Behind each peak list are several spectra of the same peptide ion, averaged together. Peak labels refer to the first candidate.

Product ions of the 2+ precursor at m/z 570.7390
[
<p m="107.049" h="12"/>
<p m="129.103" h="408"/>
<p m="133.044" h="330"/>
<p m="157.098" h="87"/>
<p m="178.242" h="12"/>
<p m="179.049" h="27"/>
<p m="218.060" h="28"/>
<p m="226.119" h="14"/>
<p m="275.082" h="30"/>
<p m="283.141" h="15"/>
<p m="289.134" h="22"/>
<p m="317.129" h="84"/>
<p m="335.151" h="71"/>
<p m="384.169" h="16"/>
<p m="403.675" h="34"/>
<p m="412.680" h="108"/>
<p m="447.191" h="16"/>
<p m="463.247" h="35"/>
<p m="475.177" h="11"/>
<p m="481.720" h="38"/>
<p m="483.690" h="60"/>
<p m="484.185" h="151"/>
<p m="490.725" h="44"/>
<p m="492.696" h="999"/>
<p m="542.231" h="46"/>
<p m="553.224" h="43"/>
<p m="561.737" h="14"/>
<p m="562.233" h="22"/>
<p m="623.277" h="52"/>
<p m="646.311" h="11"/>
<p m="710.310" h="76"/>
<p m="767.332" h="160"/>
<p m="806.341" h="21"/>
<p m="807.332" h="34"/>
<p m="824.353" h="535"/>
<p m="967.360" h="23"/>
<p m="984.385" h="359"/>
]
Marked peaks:
mz,ion
179.05,y1 +C(cam)
335.15,y2 +R
463.25,y3 +K
623.28,y4 +C(cam)
710.31,y5 +S
767.33,y6 +G
384.17,y6^2+
824.35,y7 +G
412.68,y7^2+
984.39,y8 +C(cam)
492.70,y8^2+
542.23,y9^2+ +V
157.10,b2 +GV
317.13,b3 +C(cam)
481.72,b9^2+
807.33,y7-NH3
967.36,y8-NH3
483.69,y8-H2O^2+
484.19,y8-NH3^2+
129.10,a2
289.13,a3
561.74,p-H2O^2+
562.23,p-NH3^2+
218.06,int. C(cam)G
275.08,int. C(cam)GG
133.04,imm C(cam)
Best match: GVC(cam)GGSC(cam)KRC(cam) (confidence 0.99)
Modified residues: carbamidomethylation on C3, carbamidomethylation on C7 and carbamidomethylation on C10; Monoisotopic mass: 1139.4634 Da; Intensity explained: 94%; Protein's organism: Homo sapiens; Stretches of unproven order: none

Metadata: This sample is of Homo sapiens origin. Ions fragmented via HCD.